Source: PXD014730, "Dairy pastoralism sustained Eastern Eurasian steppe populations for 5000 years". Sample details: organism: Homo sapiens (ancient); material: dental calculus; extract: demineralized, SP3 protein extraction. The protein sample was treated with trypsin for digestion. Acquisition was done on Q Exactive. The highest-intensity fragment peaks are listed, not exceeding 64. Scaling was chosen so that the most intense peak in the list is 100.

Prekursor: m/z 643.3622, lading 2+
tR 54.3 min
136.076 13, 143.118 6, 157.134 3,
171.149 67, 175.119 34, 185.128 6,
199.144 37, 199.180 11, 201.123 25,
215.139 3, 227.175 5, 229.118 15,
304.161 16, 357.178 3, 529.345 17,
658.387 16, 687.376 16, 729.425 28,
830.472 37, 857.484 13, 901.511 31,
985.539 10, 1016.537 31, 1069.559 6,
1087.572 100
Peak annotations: [(157.134, "int. LA-CO"), (171.149, "a2"), (175.119, "y1"), (185.128, "int. LA"), (199.144, "b2"), (199.180, "int. LL-CO"), (227.175, "int. LL"), (357.178, "int. VADA"), (529.345, "y5"), (658.387, "y6"), (729.425, "y7"), (830.472, "y8"), (901.511, "y9"), (1016.537, "y10"), (1069.559, "y11-H2O"), (1087.572, "y11")]
Peptide call: VVADATAEGLLAR
Posterior probability: 99%
Formula: C55H96N16O19
Calculated mass: 1284.7038 Da
Error: +4.7 ppm
Bonds covered: 8 of 12
Order not shown by the fragments: G9-A12